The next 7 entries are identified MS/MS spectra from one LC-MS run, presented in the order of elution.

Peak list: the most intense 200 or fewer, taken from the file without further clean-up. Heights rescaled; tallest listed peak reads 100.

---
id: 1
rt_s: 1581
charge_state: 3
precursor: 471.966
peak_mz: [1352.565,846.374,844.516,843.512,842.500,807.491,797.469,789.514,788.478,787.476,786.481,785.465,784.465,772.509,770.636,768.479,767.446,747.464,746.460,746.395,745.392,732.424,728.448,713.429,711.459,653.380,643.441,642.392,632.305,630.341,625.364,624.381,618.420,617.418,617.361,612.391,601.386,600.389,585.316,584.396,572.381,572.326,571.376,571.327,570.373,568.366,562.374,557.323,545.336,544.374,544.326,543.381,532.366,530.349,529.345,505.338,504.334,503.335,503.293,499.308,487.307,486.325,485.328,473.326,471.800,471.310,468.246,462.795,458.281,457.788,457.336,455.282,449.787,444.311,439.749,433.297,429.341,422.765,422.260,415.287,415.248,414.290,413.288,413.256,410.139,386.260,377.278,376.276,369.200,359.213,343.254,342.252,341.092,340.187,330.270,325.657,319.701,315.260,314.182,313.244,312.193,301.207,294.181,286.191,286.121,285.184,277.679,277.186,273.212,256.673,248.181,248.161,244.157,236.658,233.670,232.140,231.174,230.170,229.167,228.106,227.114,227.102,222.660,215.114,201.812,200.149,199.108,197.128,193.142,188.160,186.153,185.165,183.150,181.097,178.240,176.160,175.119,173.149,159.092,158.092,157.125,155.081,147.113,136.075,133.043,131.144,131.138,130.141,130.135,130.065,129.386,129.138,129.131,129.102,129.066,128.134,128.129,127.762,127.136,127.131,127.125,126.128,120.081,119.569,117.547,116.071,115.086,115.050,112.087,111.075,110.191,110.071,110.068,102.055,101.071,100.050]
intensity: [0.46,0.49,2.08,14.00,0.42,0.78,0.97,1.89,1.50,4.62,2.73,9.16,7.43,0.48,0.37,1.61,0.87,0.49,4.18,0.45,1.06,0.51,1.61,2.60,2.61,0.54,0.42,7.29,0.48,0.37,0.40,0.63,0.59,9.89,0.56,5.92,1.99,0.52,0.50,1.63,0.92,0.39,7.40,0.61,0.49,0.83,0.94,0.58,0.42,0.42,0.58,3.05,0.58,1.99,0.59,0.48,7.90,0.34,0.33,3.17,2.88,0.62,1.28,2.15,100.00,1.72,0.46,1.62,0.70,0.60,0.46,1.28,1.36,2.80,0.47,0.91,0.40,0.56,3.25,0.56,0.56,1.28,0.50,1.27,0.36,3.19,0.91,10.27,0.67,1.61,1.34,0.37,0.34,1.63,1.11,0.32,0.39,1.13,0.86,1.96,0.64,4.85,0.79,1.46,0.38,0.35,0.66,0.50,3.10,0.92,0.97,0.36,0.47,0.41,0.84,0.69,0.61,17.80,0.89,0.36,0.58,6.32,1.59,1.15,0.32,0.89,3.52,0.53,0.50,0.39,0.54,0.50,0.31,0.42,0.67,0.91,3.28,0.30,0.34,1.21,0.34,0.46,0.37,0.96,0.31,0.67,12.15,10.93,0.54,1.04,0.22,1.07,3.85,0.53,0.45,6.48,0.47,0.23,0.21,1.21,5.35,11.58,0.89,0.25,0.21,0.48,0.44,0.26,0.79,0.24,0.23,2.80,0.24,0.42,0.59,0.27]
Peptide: NK[TMT6plex]VPELQK[TMT6plex], high, 98%
Molecular formula: C58[13C]8H114N14[15N]2O17
Stretches of unproven order: N1-K2
Peak annotations:
230.170  intact tag
843.512  y5
131.138  tag reporter
126.128  tag reporter
130.141  tag reporter
376.276  y1
617.418  y3
504.334  y2
571.376  b3
128.134  tag reporter
127.125  tag reporter
746.460  y4
129.131  tag reporter
422.260  y5 2+
543.381  a3
487.307  y2-NH3
444.311  a2
844.516  y5 M+1
340.187  internal-PEL
728.448  y4-H2O
286.191  b3 2+
455.282  b2-NH3
413.256  y5-H2O 2+
127.131  tag reporter
129.138  tag reporter
797.469  b5
572.381  b3 M+1
377.278  y1 M+1
131.144  tag reporter
277.679  b3-NH3 2+
486.325  y2-H2O
231.174  intact tag M+1
618.420  y3 M+1
101.071  imm. Q
422.765  y5 2+ M+1
130.135  tag reporter
600.389  y3-NH3
277.186  b3-H2O 2+
747.464  y4 M+1
505.338  y2 M+1
128.129  tag reporter
244.157  y2-NH3 2+
468.246  internal-PELQ
102.055  imm. E
236.658  b2 2+
127.136  tag reporter

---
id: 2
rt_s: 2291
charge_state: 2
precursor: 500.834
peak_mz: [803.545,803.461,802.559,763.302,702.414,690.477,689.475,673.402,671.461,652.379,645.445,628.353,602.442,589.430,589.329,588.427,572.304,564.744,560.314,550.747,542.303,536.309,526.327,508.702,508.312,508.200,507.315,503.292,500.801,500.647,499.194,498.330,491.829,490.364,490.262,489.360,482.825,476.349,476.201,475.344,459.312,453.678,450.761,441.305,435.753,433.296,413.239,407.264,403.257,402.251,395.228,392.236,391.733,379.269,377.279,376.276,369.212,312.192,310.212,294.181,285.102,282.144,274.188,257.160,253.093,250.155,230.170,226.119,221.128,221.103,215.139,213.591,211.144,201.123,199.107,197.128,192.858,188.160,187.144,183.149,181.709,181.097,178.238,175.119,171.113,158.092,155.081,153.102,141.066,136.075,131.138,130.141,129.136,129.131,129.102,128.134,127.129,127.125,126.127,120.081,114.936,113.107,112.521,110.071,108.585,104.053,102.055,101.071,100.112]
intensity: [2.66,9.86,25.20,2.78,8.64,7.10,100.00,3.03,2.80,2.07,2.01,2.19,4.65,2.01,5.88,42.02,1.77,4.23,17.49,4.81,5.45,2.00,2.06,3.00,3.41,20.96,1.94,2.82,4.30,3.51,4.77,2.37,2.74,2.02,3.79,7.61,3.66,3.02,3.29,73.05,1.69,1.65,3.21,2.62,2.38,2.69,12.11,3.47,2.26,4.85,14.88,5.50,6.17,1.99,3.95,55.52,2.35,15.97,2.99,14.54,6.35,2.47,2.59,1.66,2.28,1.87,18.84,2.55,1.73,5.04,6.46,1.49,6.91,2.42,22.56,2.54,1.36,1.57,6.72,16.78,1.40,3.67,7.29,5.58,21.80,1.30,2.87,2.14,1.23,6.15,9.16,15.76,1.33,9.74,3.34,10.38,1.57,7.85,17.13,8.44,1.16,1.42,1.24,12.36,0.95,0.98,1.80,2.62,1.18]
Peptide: TPITIVK[TMT6plex], fairly high, 95%
Molecular formula: C44[13C]4H86N9[15N]O12
Stretches of unproven order: T1-P2
Peak annotations:
689.475  y4
475.344  y2
376.276  y1
588.427  y3
802.559  y5
199.107  b2
171.113  a2
230.170  intact tag
126.127  tag reporter
183.149  internal-PI-CO
312.192  b3
130.141  tag reporter
395.228  b4-H2O
294.181  b3-H2O
413.239  b4
128.134  tag reporter
129.131  tag reporter
131.138  tag reporter
127.125  tag reporter
690.477  y4 M+1
211.144  internal-PI
187.144  internal-IT-CO
215.139  internal-IT
377.279  y1 M+1
181.097  b2-H2O
508.312  b5-H2O
476.349  y2 M+1
671.461  y4-H2O
491.829  precursor-H2O 2+
441.305  y6-H2O 2+
197.128  internal-IT-H2O
498.330  a5
526.327  b5
589.430  y3 M+1
127.129  tag reporter
129.136  tag reporter

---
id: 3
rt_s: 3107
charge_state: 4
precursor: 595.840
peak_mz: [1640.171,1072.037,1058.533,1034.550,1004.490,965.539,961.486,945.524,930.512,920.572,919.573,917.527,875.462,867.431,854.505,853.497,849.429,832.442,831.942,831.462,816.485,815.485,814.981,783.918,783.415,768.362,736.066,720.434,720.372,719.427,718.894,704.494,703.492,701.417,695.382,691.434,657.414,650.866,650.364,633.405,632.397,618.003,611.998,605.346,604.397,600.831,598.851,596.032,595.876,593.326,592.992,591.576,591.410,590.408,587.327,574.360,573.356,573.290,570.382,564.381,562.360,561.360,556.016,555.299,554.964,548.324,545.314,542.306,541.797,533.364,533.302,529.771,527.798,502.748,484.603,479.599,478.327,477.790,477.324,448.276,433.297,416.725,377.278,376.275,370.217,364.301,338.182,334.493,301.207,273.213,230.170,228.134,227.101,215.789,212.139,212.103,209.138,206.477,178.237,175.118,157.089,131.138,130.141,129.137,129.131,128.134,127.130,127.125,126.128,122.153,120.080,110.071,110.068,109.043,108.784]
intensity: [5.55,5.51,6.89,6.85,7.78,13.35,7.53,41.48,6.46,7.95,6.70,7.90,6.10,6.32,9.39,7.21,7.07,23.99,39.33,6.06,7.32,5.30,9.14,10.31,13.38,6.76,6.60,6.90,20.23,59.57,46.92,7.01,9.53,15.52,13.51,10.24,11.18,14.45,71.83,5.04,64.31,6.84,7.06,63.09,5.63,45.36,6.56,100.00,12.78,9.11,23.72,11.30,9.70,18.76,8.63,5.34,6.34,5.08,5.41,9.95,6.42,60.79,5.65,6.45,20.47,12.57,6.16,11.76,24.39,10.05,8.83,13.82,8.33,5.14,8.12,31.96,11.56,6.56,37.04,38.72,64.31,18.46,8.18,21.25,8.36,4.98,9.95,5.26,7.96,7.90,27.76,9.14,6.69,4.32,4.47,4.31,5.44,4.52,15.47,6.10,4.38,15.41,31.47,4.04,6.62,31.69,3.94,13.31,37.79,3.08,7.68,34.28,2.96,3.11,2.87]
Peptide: [TMT6plex]-AFLASPEHVNRPINGN[Deamidated]GK[TMT6plex], fairly high, 85%; alternatively [TMT6plex]-AFLASPEHVNRPINGNGK[TMT6plex] with an M+1 precursor, very low, 5%
Molecular formula: C100[13C]8H172N28[15N]2O30
Stretches of unproven order: V9-R11, P12-I13
Peak annotations, taking the likeliest candidate:
433.297  y2
632.397  b4
605.346  y4
561.360  b3
719.427  b5
945.524  b7
448.276  b2
126.128  tag reporter
110.071  imm. H
128.134  tag reporter
130.141  tag reporter
230.170  intact tag
541.797  b8 2+
376.275  y1
701.417  b5-H2O
131.138  tag reporter
127.125  tag reporter
548.324  y3
591.576  precursor-NH3 4+
691.434  a5
533.364  a3
228.134  internal-IN
370.217  internal-VNR
377.278  y1 M+1
484.603  b11 3+
301.207  b1
917.527  a7
273.213  a1
120.080  imm. F
816.485  b6
720.434  b5 M+1
227.101  internal-PE
129.131  tag reporter
562.360  b3 M+1
831.462  b13 2+
604.397  a4
633.405  b4 M+1
129.137  tag reporter
127.130  tag reporter

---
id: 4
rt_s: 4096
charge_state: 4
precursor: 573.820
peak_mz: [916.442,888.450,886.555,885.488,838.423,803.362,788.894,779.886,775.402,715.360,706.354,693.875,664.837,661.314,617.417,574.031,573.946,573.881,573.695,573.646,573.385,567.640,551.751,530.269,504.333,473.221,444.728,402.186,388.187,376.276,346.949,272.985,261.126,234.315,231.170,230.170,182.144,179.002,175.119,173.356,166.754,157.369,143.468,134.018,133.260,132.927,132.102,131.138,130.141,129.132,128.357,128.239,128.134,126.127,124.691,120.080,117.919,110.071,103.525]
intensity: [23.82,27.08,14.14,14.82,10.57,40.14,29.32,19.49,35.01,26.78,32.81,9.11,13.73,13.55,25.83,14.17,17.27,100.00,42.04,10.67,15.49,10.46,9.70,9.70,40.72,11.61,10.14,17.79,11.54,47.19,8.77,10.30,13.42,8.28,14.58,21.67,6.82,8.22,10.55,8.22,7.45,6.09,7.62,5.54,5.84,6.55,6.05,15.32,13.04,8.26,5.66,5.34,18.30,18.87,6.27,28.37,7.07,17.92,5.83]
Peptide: HYGDK[TMT6plex]PVGMGGTFVIQK[TMT6plex], fairly high, 90%
Molecular formula: C99[13C]8H168N24[15N]2O27S
Stretches of unproven order: H1-G11
Peak annotations:
376.276  y1
504.333  y2
706.354  b12-H2O 2+
788.894  b13 2+
120.080  imm. F
715.360  b12 2+
617.417  y3
230.170  intact tag
779.886  b13-H2O 2+
126.127  tag reporter
128.134  tag reporter
110.071  imm. H
131.138  tag reporter
664.837  b11 2+
130.141  tag reporter
838.423  b14 2+
129.132  tag reporter

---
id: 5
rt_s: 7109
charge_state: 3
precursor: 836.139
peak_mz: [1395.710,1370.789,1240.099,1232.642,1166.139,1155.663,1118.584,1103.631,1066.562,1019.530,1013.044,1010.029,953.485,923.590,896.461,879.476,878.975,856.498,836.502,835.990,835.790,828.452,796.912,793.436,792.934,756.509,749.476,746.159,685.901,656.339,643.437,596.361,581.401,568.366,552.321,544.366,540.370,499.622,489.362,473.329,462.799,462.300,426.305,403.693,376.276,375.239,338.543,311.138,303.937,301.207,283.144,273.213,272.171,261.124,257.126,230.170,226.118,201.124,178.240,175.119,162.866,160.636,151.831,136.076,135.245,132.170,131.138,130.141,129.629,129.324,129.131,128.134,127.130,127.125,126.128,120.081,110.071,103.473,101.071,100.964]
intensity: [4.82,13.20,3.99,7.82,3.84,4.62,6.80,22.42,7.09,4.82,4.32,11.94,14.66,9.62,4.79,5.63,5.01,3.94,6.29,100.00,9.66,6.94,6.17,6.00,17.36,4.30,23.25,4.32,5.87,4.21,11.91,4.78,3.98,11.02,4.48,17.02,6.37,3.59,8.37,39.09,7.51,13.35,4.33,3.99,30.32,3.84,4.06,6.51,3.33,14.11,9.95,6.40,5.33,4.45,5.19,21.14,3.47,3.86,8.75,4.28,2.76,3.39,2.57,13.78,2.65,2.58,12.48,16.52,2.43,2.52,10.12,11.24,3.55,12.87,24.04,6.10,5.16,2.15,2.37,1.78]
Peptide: ATAPQLHSNVVNYVQQIVAPK[TMT6plex], fairly high, 90%
Molecular formula: C110[13C]4H185N30[15N]O32
Stretches of unproven order: A1-V10, V14-Q16
Peak annotations:
473.329  y2
376.276  y1
126.128  tag reporter
230.170  intact tag
544.366  y3
130.141  tag reporter
136.076  imm. Y
127.125  tag reporter
131.138  tag reporter
643.437  y4
128.134  tag reporter
129.131  tag reporter
1232.642  b12
1118.584  b11
110.071  imm. H
1395.710  b13
1019.530  b10
756.509  y5
127.130  tag reporter
226.118  b3-H2O
101.071  imm. Q

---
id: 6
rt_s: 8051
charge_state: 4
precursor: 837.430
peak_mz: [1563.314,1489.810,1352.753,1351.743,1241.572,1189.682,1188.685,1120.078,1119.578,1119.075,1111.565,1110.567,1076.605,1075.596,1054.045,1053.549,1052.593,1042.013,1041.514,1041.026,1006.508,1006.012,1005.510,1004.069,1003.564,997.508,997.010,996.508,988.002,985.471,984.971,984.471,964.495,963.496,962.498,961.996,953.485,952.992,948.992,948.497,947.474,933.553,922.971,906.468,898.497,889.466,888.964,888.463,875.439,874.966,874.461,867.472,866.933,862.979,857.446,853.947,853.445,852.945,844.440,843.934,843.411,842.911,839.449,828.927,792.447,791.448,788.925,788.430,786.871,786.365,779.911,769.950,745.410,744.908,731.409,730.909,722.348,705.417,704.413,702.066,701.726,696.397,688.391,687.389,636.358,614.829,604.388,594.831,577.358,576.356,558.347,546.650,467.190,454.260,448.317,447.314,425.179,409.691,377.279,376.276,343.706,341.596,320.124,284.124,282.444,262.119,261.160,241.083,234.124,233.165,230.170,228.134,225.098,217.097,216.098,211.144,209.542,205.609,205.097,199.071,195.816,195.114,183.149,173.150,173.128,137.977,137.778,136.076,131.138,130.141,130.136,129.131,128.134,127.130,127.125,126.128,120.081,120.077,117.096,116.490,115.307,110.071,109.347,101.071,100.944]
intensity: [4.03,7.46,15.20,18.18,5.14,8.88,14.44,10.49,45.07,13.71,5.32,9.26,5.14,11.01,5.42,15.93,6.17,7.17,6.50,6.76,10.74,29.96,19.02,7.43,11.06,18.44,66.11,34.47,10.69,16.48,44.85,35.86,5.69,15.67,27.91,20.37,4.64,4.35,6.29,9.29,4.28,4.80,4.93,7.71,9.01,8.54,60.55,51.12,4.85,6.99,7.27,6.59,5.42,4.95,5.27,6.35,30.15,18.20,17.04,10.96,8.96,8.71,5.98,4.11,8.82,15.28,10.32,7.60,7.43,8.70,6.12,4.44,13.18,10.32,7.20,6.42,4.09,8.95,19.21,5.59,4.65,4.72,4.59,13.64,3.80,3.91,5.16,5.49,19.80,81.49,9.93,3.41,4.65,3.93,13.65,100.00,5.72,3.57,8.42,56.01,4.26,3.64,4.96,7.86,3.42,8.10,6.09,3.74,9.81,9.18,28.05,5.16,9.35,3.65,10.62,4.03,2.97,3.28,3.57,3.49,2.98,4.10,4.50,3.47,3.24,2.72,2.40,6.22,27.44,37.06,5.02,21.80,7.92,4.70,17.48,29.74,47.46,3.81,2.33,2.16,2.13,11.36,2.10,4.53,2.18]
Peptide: FLEDVK[TMT6plex]NLYHSEAFSINFGDSQEAK[TMT6plex], high, 99%
Molecular formula: C146[13C]8H230N34[15N]2O47
Stretches of unproven order: F1-L2, E3-N7, I16-N17, F18-G19
Peak annotations:
447.314  y2
576.356  y3
997.010  b15-H2O 2+ M+1
888.964  b13 2+ M+1
376.276  y1
888.463  b13 2+
120.081  imm. F
130.141  tag reporter
996.508  b15-H2O 2+
853.445  b12 2+ M+1
1006.012  b15 2+ M+1
126.128  tag reporter
230.170  intact tag
962.498  b14 2+ M+1
131.138  tag reporter
129.131  tag reporter
961.996  b14 2+
577.358  y3 M+1
704.413  y4
1005.510  b15 2+
997.508  b15-H2O 2+ M+2
852.945  b12 2+
1351.743  b9
127.125  tag reporter
844.440  b12-H2O 2+ M+1
1053.549  b16-NH3 2+
791.448  y5
1352.753  b9 M+1
1188.685  b8
1119.075  b17 2+
448.317  y2 M+1
687.389  y4-NH3
745.410  b10 2+ M+1
110.071  imm. H
1075.596  b7
843.934  b12-H2O 2+
1006.508  b15 2+ M+2
216.098  internal-SQ
744.908  b10 2+
788.925  b11 2+ M+1
558.347  y3-H2O
234.124  internal-NF-CO
225.098  internal-HS
1110.567  y8
233.165  a2
705.417  y4 M+1
1189.682  b8 M+1
792.447  y5 M+1
889.466  b13 2+ M+2
377.279  y1 M+1
262.119  internal-NF
128.134  tag reporter
906.468  y6
788.430  b11 2+
853.947  b12 2+ M+2
136.076  imm. Y
779.911  b11-NH3 2+
261.160  b2
425.179  internal-HSEA
1054.045  b16-NH3 2+ M+1
1111.565  y8 M+1
228.134  internal-NL
1076.605  b7 M+1
130.136  tag reporter
320.124  internal-FGD
127.130  tag reporter
953.485  b14-H2O 2+ M+1
688.391  y4-NH3 M+1
101.071  imm. Q
952.992  b14-H2O 2+
343.706  y4-H2O 2+
205.097  internal-FG

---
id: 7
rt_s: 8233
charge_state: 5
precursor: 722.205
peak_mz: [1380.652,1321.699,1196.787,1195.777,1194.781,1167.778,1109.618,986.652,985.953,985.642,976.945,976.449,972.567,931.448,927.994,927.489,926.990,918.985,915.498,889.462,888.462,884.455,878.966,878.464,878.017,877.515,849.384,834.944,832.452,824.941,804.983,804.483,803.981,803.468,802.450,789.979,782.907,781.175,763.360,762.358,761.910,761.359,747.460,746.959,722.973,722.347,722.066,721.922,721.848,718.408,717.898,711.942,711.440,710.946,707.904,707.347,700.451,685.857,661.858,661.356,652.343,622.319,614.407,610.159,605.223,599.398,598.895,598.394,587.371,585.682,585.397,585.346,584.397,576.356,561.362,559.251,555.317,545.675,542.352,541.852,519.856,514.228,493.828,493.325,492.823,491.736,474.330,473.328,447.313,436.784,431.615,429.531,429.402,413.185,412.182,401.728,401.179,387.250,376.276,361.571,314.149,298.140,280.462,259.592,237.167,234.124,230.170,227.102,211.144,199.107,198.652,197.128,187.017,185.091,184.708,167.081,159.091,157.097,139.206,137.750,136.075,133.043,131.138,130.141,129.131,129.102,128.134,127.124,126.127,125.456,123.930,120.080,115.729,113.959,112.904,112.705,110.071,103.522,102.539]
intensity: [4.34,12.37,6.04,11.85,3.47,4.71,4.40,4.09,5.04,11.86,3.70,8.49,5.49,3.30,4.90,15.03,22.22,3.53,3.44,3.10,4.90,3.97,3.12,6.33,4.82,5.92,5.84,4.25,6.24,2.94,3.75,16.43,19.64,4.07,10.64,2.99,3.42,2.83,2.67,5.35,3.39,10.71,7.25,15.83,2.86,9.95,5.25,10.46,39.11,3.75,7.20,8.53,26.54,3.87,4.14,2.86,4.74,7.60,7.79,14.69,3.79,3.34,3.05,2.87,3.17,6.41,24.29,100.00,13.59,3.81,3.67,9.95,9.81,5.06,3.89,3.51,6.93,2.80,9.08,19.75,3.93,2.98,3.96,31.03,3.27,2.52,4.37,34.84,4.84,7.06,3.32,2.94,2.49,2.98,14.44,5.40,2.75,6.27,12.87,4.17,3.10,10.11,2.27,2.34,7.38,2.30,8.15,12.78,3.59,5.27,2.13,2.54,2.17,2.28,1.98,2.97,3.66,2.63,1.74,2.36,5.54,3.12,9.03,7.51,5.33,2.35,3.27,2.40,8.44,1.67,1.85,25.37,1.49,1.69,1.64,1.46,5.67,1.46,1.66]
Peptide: [TMT6plex]-K[TMT6plex]GEVLPLPEANFPSFSLPDHSNALNPK[TMT6plex] with an M+1 precursor, high, 99%
Molecular formula: C157[13C]12H264N37[15N]3O46
Stretches of unproven order: K1-E3, P8-E9, F15-S16, P18-D19, S21-A23
Peak annotations:
598.394  b7 2+
473.328  y2
493.325  b5 2+
711.440  b9 2+
120.080  imm. F
598.895  b7 2+ M+1
926.990  y15 2+
541.852  b6 2+
803.981  b11 2+
804.483  b11 2+ M+1
746.959  b10 2+
927.489  y15 2+ M+1
661.356  y10 2+
412.182  internal-PEAN
587.371  y3
376.276  y1
227.102  internal-PE
1321.699  y10
985.642  b5
1195.777  b7
298.140  internal-PEA
542.352  b6 2+ M+1
131.138  tag reporter
711.942  b9 2+ M+1
126.127  tag reporter
230.170  intact tag
661.858  y10 2+ M+1
130.141  tag reporter
237.167  y2 2+
747.460  b10 2+ M+1
717.898  y11 2+
436.784  b4 2+
555.317  y8 2+
599.398  b7 2+ M+2
878.464  y14 2+
387.250  b3 2+
1196.787  b7 M+1
877.515  b12 2+
110.071  imm. H
972.567  y7
129.131  tag reporter
199.107  internal-PE-CO
927.994  y15 2+ M+2
878.017  b12 2+ M+1
700.451  y4
1167.778  a7
1109.618  y8
474.330  y2 M+1
834.944  y13 2+
986.652  b5 M+1
493.828  b5 2+ M+1
804.983  b11 2+ M+2
211.144  internal-LP
559.251  internal-PEANF
622.319  internal-PLPEAN
128.134  tag reporter
878.966  y14 2+ M+1
413.185  internal-PEAN M+1
167.081  internal-PS-H2O
157.097  internal-PS-CO
127.124  tag reporter
185.091  internal-PS

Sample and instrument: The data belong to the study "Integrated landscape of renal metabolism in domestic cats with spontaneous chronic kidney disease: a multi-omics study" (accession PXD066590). Source organism: Felis catus. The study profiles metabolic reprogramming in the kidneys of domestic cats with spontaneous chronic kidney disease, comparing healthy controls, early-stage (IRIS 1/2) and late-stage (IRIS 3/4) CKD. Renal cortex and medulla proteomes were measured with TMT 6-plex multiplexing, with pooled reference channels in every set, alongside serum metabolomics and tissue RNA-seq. Experimental condition: material: kidney medulla. Protease used: trypsin. MS instrument: Orbitrap Fusion Lumos.